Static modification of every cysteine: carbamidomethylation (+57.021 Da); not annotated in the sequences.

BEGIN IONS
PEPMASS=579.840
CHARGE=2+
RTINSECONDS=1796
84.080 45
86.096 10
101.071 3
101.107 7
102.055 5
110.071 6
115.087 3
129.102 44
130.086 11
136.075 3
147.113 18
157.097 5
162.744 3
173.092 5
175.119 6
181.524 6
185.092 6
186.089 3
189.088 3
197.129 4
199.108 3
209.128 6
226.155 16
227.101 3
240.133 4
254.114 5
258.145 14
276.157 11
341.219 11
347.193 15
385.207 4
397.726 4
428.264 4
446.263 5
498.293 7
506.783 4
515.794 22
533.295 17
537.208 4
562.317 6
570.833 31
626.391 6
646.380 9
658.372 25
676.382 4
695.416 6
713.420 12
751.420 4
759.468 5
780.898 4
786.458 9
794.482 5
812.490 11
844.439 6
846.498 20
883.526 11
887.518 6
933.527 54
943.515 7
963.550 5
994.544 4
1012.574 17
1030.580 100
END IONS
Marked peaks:
| m/z | ion |
|---|---|
| 84.080 | Imm-K-NH3 |
| 86.096 | Imm-L/I |
| 101.107 | a_1 |
| 102.055 | Imm-E |
| 129.102 | y_1-H2O |
| 130.086 | y_1-NH3 |
| 147.113 | y_1 |
| 157.097 | int. PS-CO |
| 185.092 | int. PS |
| 209.128 | b_2-NH3 |
| 226.155 | b_2 |
| 258.145 | y_2-H2O |
| 276.157 | y_2 |
| 347.193 | y_3 |
| 385.207 | int. PSSL |
| 446.263 | y_4 |
| 498.293 | int. PSSLL |
| 506.783 | b_10 2+ |
| 515.794 | y_10 2+ |
| 533.295 | y_5 |
| 570.833 | precursor-H2O 2+ |
| 626.391 | b_6 |
| 646.380 | y_6 |
| 695.416 | b_7-H2O |
| 713.420 | b_7 |
| 759.468 | y_7 |
| 794.482 | b_8-H2O |
| 812.490 | b_8 |
| 846.498 | y_8 |
| 883.526 | b_9 |
| 933.527 | y_9 |
| 1012.574 | b_10 |
| 1030.580 | y_10 |
Peptide call: KPSSLLSVAEK (confident)
Molecular formula: C51H91N13O17; Calculated monoisotopic mass: 1157.6656 Da; Share of listed intensity explained: 77%; Bond coverage: 10 of 10; Protein: Aquarius, putative (TGME49_314410, S8G2P7); Species: Toxoplasma gondii; Stretches of unproven order: none

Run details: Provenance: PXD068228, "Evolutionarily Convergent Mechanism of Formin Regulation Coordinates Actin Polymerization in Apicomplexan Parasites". The sample was sourced from Toxoplasma gondii ME49. Sample conditions: strain: ME49; extract: in-gel tryptic digest. Peptides were generated by digestion with trypsin. The instrument used was Orbitrap Eclipse.